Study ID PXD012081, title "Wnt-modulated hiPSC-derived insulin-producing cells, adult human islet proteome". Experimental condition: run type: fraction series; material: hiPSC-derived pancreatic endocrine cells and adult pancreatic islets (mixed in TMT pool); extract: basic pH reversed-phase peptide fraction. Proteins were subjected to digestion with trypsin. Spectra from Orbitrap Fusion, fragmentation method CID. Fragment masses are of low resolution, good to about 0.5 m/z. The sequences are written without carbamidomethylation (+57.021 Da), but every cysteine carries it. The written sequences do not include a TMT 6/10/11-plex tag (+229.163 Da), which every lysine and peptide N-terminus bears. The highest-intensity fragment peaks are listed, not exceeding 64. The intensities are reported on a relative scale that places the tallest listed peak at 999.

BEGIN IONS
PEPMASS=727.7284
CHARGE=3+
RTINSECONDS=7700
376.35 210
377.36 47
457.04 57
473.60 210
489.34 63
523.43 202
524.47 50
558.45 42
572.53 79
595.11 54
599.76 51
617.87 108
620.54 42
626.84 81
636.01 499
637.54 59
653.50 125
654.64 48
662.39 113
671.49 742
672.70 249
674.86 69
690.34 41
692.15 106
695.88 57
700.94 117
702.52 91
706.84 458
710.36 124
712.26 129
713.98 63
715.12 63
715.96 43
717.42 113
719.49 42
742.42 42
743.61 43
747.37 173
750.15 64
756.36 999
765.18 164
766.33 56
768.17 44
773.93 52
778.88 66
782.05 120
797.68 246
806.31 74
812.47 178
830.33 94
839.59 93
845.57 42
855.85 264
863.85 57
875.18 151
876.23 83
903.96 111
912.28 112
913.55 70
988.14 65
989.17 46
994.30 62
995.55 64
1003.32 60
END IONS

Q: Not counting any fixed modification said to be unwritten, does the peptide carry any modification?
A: Yes: oxidation on M10 and oxidation on M14.

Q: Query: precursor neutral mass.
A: Using (m/z − 1.00728) × 3, the mass is 2180.163 Da.

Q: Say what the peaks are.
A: 376.35 is y1, 523.43 is y2, 765.18 is y4, 912.28 is y5, 756.36 is y10^2, 812.47 is y11^2, 855.85 is y12^2, 558.45 is b4, 671.49 is b5, 830.33 is b13^2, 377.36 is y1+i, 524.47 is y2+i, 766.33 is y4+i

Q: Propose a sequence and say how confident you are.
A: AVASLPPEQM(+15.99)FELM(+15.99)K - 0.99

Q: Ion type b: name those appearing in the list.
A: b4, b5 and b13.